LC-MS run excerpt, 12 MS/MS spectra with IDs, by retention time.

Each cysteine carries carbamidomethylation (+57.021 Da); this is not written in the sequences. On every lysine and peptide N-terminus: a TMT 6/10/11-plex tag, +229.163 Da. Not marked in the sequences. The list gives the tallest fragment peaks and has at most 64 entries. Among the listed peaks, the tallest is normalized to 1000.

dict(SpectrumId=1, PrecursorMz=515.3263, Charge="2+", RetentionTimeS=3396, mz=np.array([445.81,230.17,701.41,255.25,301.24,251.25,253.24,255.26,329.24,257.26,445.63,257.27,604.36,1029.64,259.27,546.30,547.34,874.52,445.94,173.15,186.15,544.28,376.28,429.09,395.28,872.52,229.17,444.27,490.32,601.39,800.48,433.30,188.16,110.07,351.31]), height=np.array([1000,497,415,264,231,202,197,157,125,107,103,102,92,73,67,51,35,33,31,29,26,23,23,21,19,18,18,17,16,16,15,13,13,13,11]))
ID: VPGGGGK
Estimated probability: 99%
Competing matches: -
Elemental formula: C40[13C]8H82N10[15N]2O12 | Calculated mass: 1028.6384 Da | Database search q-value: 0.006 | Order taken from the database: none
Labelled peaks: 230.17 = intact tag, 301.24 = a1, 329.24 = b1, 376.28 = y1, 433.30 = y2, 490.32 = y3, 547.34 = y4, 604.36 = y5, 701.41 = y6, 1029.64 = precursor

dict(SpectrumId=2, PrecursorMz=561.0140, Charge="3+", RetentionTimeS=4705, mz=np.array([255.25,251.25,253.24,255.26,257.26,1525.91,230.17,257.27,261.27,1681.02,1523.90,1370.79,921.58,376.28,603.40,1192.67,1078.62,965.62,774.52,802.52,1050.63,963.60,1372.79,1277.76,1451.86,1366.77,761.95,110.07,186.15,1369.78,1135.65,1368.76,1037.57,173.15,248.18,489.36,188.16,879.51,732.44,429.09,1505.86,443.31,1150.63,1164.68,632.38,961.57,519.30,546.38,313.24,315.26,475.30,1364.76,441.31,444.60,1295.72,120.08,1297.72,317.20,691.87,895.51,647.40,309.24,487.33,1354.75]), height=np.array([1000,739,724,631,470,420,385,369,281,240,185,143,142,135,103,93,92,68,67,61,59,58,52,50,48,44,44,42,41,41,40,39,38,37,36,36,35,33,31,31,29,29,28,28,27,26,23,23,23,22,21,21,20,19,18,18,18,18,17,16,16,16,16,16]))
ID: GKGTFEGGLK
Estimated probability: 90%
Competing matches: -
Elemental formula: C68[13C]12H132N15[15N]3O20 | Calculated mass: 1680.0179 Da | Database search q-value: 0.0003 | Order taken from the database: G1-K2, G3-T4
Labelled peaks: 120.08 = immonium F, 230.17 = intact tag, 376.28 = y1, 475.30 = b5²⁺, 489.36 = y2, 519.30 = y8²⁺, 546.38 = y3, 603.40 = y4, 732.44 = y5, 774.52 = a4, 802.52 = b4, 879.51 = y6, 1050.63 = a6, 1078.62 = b6, 1135.65 = b7, 1164.68 = a8, 1192.67 = b8, 1681.02 = precursor

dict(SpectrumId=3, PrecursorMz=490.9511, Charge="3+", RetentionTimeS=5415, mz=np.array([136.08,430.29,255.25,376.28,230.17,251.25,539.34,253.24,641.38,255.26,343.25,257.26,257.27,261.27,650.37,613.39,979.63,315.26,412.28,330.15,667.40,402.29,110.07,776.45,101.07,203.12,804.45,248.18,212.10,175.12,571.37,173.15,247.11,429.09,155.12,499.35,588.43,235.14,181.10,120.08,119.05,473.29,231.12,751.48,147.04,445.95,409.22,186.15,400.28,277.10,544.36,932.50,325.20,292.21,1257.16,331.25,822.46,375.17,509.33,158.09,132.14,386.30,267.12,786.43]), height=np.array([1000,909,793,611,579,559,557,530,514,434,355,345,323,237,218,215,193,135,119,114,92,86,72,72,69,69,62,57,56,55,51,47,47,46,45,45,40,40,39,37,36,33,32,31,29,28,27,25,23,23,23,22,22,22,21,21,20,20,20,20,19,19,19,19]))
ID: LSPNYQYK
Estimated probability: 99%
Competing matches: -
Elemental formula: C63[13C]8H109N13[15N]2O18 | Calculated mass: 1469.8284 Da | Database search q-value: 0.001 | Order taken from the database: P3-N4
Labelled peaks: 101.07 = immonium Q, 136.08 = immonium Y, 212.10 = internal PN, 230.17 = intact tag, 315.26 = a1, 343.25 = b1, 375.17 = internal PNY, 376.28 = y1, 402.29 = a2, 412.28 = b2-H2O, 430.29 = b2, 499.35 = a3, 509.33 = b3-H2O, 539.34 = y2, 613.39 = a4, 641.38 = b4, 650.37 = y3-NH3, 667.40 = y3, 776.45 = a5, 786.43 = b5-H2O, 804.45 = b5, 932.50 = b6

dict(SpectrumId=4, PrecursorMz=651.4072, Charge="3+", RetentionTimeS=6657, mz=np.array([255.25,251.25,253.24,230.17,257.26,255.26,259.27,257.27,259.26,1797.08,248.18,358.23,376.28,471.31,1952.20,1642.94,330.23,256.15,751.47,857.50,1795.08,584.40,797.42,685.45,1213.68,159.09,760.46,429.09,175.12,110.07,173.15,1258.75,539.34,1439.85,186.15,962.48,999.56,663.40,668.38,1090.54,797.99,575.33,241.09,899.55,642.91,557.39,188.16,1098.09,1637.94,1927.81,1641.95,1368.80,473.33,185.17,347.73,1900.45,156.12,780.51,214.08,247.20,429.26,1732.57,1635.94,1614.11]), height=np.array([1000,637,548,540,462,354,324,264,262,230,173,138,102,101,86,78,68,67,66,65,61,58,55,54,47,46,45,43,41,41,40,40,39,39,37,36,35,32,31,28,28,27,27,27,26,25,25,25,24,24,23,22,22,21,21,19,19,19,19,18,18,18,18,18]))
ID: QLLTLKEEYK
Estimated probability: 90%
Competing matches: -
Elemental formula: C82[13C]12H157N16[15N]3O24 | Calculated mass: 1951.1962 Da | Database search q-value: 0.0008 | Order taken from the database: L5-K6
Labelled peaks: 230.17 = intact tag, 330.23 = a1, 358.23 = b1, 376.28 = y1, 471.31 = b2, 539.34 = y2, 584.40 = b3, 642.91 = b7²⁺, 668.38 = y3, 685.45 = b4, 780.51 = b5-H2O, 797.42 = y4, 797.99 = y9²⁺, 1368.80 = y7, 1952.20 = precursor

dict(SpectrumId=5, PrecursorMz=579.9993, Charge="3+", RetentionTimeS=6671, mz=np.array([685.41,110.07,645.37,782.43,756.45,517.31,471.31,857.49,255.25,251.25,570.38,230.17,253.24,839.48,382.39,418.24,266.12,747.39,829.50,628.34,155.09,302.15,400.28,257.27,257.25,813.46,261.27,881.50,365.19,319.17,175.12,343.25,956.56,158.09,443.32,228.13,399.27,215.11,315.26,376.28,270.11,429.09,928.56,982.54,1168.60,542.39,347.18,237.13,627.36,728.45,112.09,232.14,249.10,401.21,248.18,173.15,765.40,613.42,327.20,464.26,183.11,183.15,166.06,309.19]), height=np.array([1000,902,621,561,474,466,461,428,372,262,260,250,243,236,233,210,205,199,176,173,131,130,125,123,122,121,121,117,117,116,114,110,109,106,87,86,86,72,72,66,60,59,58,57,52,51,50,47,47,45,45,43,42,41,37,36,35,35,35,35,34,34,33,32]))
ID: LGAVDATVHQVVSGR
Estimated probability: 99%
Competing matches: -
Elemental formula: C72[13C]4H129N22[15N]O23 | Calculated mass: 1736.9736 Da | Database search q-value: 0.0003 | Order taken from the database: none
Labelled peaks: 110.07 = immonium H, 112.09 = immonium R-NH3, 158.09 = y1-NH3, 175.12 = y1, 215.11 = y2-NH3, 228.13 = internal QV, 230.17 = intact tag, 232.14 = y2, 237.13 = internal VH, 266.12 = internal HQ, 302.15 = y3-NH3, 315.26 = a1, 319.17 = y3, 327.20 = internal QVV, 343.25 = b1, 365.19 = internal VHQ, 400.28 = b2, 401.21 = y4-NH3, 418.24 = y4, 443.32 = a3, 464.26 = internal VHQV, 471.31 = b3, 517.31 = y5, 542.39 = a4, 570.38 = b4, 627.36 = y6-H2O, 628.34 = y6-NH3, 645.37 = y6, 685.41 = b5, 728.45 = a6, 756.45 = b6, 765.40 = y7-NH3, 782.43 = y7, 829.50 = a7, 839.48 = b7-H2O, 857.49 = b7, 881.50 = y8, 928.56 = a8, 956.56 = b8, 982.54 = y9, 1168.60 = y11

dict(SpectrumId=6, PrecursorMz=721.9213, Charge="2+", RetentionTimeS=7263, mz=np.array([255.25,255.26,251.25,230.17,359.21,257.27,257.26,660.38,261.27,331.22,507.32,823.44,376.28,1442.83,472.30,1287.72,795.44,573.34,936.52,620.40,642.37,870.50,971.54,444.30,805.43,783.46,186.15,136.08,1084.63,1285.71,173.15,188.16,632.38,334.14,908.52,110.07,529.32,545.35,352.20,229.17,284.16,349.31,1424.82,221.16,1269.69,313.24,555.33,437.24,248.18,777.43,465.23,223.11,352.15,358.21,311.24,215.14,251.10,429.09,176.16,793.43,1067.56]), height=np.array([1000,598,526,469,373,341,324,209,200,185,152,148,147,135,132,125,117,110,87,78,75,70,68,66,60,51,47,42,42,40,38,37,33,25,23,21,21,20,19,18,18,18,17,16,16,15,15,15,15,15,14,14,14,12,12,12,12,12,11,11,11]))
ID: EITSYIMK
Estimated probability: 99%
Competing matches: -
Elemental formula: C60[13C]8H113N11[15N]2O18S | Calculated mass: 1441.8256 Da | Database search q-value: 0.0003 | Order taken from the database: none
Labelled peaks: 136.08 = immonium Y, 230.17 = intact tag, 331.22 = a1, 334.14 = internal TSY-H2O, 352.15 = internal TSY, 359.21 = b1, 376.28 = y1, 444.30 = a2, 465.23 = internal ITSY, 472.30 = b2, 507.32 = y2, 545.35 = a3, 555.33 = b3-H2O, 573.34 = b3, 620.40 = y3, 632.38 = a4, 642.37 = b4-H2O, 660.38 = b4, 783.46 = y4, 795.44 = a5, 805.43 = b5-H2O, 823.44 = b5, 870.50 = y5, 908.52 = a6, 936.52 = b6, 971.54 = y6, 1067.56 = b7, 1084.63 = y7, 1442.83 = precursor

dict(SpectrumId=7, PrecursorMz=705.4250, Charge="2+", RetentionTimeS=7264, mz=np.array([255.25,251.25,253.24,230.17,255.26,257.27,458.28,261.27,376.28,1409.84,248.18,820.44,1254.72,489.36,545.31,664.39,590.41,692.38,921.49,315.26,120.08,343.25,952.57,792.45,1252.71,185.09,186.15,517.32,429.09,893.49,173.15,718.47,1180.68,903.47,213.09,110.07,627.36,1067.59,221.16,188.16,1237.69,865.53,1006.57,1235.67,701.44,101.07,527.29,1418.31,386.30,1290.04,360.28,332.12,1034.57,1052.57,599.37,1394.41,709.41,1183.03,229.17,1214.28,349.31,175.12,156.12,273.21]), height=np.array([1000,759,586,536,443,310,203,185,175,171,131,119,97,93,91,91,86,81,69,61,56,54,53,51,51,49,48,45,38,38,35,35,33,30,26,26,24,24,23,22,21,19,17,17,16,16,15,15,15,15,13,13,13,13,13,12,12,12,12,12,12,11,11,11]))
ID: LDSFQTLK
Estimated probability: 99%
Competing matches: -
Elemental formula: C59[13C]8H110N12[15N]2O18 | Calculated mass: 1408.8332 Da | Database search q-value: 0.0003 | Order taken from the database: none
Labelled peaks: 101.07 = immonium Q, 120.08 = immonium F, 230.17 = intact tag, 315.26 = a1, 343.25 = b1, 376.28 = y1, 458.28 = b2, 489.36 = y2, 517.32 = a3, 545.31 = b3, 590.41 = y3, 664.39 = a4, 692.38 = b4, 701.44 = y4-NH3, 718.47 = y4, 792.45 = a5, 820.44 = b5, 865.53 = y5, 903.47 = b6-H2O, 921.49 = b6, 952.57 = y6, 1006.57 = a7, 1034.57 = b7, 1067.59 = y7, 1409.84 = precursor

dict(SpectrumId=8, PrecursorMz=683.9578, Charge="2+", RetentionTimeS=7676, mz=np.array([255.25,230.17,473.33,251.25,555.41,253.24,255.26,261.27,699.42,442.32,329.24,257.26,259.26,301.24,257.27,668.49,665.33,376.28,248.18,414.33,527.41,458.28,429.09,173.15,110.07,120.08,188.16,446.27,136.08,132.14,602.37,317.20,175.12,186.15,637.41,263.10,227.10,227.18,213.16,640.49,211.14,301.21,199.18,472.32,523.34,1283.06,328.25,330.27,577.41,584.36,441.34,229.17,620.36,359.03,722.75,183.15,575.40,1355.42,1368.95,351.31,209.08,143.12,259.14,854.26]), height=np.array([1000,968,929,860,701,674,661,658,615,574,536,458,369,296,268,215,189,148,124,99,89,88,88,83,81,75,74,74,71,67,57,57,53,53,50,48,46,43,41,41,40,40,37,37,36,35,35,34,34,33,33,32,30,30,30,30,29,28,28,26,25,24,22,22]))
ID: VILIPEPK
Estimated probability: 99%
Competing matches: -
Elemental formula: C60[13C]8H117N11[15N]2O15 | Calculated mass: 1365.9001 Da | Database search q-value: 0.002 | Order taken from the database: none
Labelled peaks: 230.17 = intact tag, 301.24 = a1, 329.24 = b1, 376.28 = y1, 414.33 = a2, 442.32 = b2, 473.33 = y2, 527.41 = a3, 555.41 = b3, 584.36 = y3-H2O, 602.37 = y3, 640.49 = a4, 668.49 = b4, 699.42 = y4

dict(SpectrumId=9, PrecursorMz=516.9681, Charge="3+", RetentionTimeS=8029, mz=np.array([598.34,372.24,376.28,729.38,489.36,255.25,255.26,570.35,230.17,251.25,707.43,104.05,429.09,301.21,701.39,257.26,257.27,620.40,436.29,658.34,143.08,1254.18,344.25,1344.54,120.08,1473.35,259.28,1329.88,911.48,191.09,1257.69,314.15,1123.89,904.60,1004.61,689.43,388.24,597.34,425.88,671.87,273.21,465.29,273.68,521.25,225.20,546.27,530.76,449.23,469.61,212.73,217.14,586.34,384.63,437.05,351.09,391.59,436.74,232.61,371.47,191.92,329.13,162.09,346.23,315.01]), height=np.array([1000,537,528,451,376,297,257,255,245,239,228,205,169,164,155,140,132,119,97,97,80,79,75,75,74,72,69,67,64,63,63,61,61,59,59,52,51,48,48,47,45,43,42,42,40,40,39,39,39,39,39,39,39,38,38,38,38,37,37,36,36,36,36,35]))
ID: AAPEMISMLK
Estimated probability: 99%
Competing matches: -
Elemental formula: C63[13C]8H123N13[15N]2O18S2 | Calculated mass: 1547.8821 Da | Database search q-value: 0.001 | Order taken from the database: P3-E4
Labelled peaks: 104.05 = immonium M, 230.17 = intact tag, 273.21 = a1, 301.21 = b1, 344.25 = a2, 372.24 = b2, 376.28 = y1, 489.36 = y2, 570.35 = a4, 598.34 = b4, 620.40 = y3, 701.39 = a5, 707.43 = y4, 729.38 = b5, 911.48 = b7-H2O

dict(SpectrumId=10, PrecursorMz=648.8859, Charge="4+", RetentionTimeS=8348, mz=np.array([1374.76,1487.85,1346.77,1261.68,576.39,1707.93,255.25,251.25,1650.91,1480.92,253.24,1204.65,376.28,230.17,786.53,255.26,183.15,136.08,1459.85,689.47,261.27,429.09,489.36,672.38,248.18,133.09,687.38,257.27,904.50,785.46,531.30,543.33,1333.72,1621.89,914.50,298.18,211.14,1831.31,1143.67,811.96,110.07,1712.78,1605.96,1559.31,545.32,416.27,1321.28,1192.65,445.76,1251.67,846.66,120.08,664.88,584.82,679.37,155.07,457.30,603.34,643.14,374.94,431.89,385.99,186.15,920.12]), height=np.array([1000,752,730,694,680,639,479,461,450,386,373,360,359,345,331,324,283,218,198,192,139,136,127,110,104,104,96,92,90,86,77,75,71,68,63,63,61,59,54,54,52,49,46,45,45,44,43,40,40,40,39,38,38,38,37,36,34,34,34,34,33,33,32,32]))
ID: SVDSNKDGLLYGVPISIK
Estimated probability: 99%
Competing matches: -
Elemental formula: C109[13C]12H201N24[15N]3O34 | Calculated mass: 2591.5143 Da | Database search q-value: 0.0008 | Order taken from the database: S1-V2, S4-K6
Labelled peaks: 136.08 = immonium Y, 183.15 = internal PI-CO, 211.14 = internal PI, 230.17 = intact tag, 298.18 = internal PIS, 376.28 = y1, 416.27 = b2, 489.36 = y2, 531.30 = b3, 545.32 = b6²⁺, 576.39 = y3, 679.37 = b9-NH3²⁺, 689.47 = y4, 786.53 = y5, 1204.65 = b7, 1261.68 = b8, 1346.77 = a9, 1374.76 = b9, 1459.85 = a10, 1487.85 = b10, 1650.91 = b11, 1707.93 = b12

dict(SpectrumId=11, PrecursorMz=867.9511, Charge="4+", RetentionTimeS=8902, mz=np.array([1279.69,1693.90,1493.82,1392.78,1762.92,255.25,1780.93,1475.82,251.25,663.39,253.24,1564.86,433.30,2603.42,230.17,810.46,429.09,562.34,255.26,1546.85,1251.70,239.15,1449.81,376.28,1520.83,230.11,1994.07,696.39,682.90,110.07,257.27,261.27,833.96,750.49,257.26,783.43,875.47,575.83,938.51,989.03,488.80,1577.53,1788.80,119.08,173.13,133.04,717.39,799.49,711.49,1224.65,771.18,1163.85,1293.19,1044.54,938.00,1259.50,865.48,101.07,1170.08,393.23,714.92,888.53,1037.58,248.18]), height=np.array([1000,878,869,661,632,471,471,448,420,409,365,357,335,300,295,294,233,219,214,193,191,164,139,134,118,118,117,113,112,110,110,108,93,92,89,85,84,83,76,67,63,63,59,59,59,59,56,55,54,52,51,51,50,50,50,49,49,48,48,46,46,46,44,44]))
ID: YKPESSEITAESITQFCTQFTEGK
Estimated probability: 99%
Competing matches: -
Elemental formula: C145[13C]12H245N32[15N]3O50S | Calculated mass: 3467.7739 Da | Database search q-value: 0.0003 | Order taken from the database: P3-E4, I13-T18
Labelled peaks: 101.07 = immonium Q, 133.04 = immonium C(cam), 230.11 = internal TQ, 230.17 = intact tag, 376.28 = y1, 393.23 = b1, 433.30 = y2, 488.80 = b4²⁺, 562.34 = y3, 575.83 = b6²⁺, 663.39 = y4, 750.49 = b2, 810.46 = y5, 938.51 = y6, 989.03 = b14-H2O²⁺, 1251.70 = a7, 1279.69 = b7, 1392.78 = b8, 1475.82 = b9-H2O, 1493.82 = b9, 1546.85 = b10-H2O, 1564.86 = b10, 1693.90 = b11, 1762.92 = b12-H2O, 1780.93 = b12

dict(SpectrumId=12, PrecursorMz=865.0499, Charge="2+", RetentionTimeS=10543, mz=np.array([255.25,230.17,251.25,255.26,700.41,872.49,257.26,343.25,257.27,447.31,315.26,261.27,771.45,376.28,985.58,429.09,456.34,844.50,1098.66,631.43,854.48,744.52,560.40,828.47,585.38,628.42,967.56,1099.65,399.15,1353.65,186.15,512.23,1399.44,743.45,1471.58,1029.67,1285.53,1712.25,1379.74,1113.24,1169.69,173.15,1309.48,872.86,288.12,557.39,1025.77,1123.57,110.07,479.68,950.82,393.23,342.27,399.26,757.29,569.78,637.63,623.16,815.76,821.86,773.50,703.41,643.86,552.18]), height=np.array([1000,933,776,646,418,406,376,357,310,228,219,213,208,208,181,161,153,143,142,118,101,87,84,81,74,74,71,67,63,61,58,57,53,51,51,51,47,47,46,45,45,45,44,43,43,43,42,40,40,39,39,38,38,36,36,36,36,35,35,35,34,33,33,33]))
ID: LLEDATILAIAK
Estimated probability: 99%
Competing matches: -
Elemental formula: C74[13C]8H143N15[15N]2O22 | Calculated mass: 1728.0803 Da | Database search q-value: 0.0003 | Order taken from the database: none
Labelled peaks: 230.17 = intact tag, 288.12 = internal DAT, 315.26 = a1, 343.25 = b1, 376.28 = y1, 399.26 = internal ATIL, 447.31 = y2, 456.34 = b2, 557.39 = a3, 560.40 = y3, 585.38 = b3, 631.43 = y4, 700.41 = b4, 743.45 = a5, 744.52 = y5, 771.45 = b5, 844.50 = a6, 854.48 = b6-H2O, 872.49 = b6, 967.56 = b7-H2O, 985.58 = b7, 1098.66 = b8, 1169.69 = b9

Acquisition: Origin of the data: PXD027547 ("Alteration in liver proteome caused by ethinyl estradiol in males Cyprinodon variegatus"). The sample derives from Cyprinodon variegatus. Sample details: run type: fraction series; material: liver; sex: male; TMT mix: 5 ethinyl estradiol 100 ng/L pools and 5 solvent control (DMSO) pools; time: 7 days exposure. Proteolytic enzyme: trypsin. The instrument used was LTQ Orbitrap Elite.